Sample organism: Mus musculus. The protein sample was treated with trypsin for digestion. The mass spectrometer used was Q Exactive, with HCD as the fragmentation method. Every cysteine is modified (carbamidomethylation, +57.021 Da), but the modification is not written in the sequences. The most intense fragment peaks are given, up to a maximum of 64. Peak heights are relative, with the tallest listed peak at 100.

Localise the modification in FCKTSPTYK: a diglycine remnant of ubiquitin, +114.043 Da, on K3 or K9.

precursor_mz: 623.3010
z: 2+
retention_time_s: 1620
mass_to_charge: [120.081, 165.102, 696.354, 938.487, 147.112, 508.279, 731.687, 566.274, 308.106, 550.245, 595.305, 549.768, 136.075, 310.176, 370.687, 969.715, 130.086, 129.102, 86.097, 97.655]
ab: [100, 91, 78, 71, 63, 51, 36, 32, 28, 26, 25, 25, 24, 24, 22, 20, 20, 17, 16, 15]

The modification resides on K3; written in full, FCK[+114.0429]TSPTYK. It is K3, and not K9, that fits y1 at 147.112, y4 at 508.279 and y6 at 696.354.

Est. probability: 0.99
Labelled peaks: 120.08 immonium F | 129.10 y1-18 | 130.09 y1-17 | 136.08 immonium Y | 147.11 y1 | 308.11 b2 | 310.18 y2 | 508.28 y4 | 549.77 y8^2+ | 550.25 b3 | 595.31 y5 | 696.35 y6 | 938.49 y7